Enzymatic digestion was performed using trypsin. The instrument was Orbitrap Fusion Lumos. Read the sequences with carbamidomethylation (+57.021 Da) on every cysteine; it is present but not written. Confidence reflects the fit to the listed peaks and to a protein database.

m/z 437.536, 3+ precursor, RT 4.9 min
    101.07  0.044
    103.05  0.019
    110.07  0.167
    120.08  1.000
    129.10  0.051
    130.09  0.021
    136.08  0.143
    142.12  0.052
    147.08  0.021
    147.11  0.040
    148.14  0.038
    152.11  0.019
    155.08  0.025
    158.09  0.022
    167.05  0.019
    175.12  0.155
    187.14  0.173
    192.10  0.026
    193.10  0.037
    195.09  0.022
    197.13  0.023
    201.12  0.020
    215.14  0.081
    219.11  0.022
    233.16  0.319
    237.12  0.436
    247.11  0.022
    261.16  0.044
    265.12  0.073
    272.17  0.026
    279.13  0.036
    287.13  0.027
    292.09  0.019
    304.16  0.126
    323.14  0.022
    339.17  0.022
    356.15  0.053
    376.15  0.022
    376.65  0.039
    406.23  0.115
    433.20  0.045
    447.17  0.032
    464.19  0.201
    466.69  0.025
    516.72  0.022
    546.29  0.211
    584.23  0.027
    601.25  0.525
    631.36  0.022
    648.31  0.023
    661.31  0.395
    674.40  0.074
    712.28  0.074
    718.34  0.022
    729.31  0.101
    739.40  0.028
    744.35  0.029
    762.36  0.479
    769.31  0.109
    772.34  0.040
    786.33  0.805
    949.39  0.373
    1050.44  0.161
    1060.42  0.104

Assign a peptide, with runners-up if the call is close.
FLTYGQHCER
Reliability: almost certain, 99%

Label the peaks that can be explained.
175.12 -> y1+, 304.16 -> y2+, 464.19 -> y3+, 601.25 -> y4+, 729.31 -> y5+, 786.33 -> y6+, 949.39 -> y7+, 1050.44 -> y8+, 261.16 -> b2+, 158.09 -> y1-NH3+, 287.13 -> y2-NH3+, 447.17 -> y3-NH3+, 584.23 -> y4-NH3+, 712.28 -> y5-NH3+, 356.15 -> y5-H2O++, 769.31 -> y6-NH3+, 466.69 -> y7-NH3++, 516.72 -> y8-H2O++, 233.16 -> a2+, 187.14 -> int. LT-CO, 197.13 -> int. LT-H2O, 215.14 -> int. LT, 237.12 -> int. TY-CO, 247.11 -> int. TY-H2O, 265.12 -> int. TY, 323.14 -> int. GQH, 101.07 -> Q immonium, 110.07 -> H immonium, 120.08 -> F immonium, 136.08 -> Y immonium